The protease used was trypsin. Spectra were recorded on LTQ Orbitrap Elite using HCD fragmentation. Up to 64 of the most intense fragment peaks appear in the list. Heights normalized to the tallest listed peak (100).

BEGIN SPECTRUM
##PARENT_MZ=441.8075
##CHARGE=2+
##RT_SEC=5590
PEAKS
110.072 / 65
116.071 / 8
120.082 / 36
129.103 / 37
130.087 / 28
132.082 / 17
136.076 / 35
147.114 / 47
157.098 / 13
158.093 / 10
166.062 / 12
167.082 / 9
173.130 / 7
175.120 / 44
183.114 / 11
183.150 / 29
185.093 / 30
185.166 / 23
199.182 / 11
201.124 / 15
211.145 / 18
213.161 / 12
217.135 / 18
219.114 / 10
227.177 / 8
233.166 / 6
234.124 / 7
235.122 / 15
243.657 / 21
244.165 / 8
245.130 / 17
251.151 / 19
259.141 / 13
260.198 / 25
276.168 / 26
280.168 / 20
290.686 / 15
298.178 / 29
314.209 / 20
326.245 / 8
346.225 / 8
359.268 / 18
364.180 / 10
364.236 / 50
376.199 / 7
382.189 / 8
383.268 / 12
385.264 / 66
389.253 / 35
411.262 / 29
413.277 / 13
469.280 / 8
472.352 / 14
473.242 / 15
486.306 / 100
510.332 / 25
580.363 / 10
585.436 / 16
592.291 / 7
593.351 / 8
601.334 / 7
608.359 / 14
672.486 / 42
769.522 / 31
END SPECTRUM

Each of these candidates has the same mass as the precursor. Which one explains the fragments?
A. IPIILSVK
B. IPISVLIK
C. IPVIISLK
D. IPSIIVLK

D fits best. How many b and y ions does each candidate match? 4 for A, 8 for B, 5 for C and 10 for D.

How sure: firm, 99%
Ion assignments: y1 147.114, y2 260.198, y3 359.268, y4 472.352, y5 585.436, y7 769.522, y7++ 385.264, b2 211.145, b3 298.178, b4 411.262, y1-H2O 129.103, y1-NH3 130.087, b3-H2O 280.168, a2 183.150, a4 383.268, SII internal 314.209, IIV internal 326.245, SIIV internal 413.277, PSIIV internal 510.332
Another precursor seems to contribute: IIHPFIDPLTR, charge 3, m/z 441.26; its peaks: y1 175.120, b2 227.177, y2 276.168, b3 364.236, y3 389.253, y4 486.306, y5 601.334, b5 608.359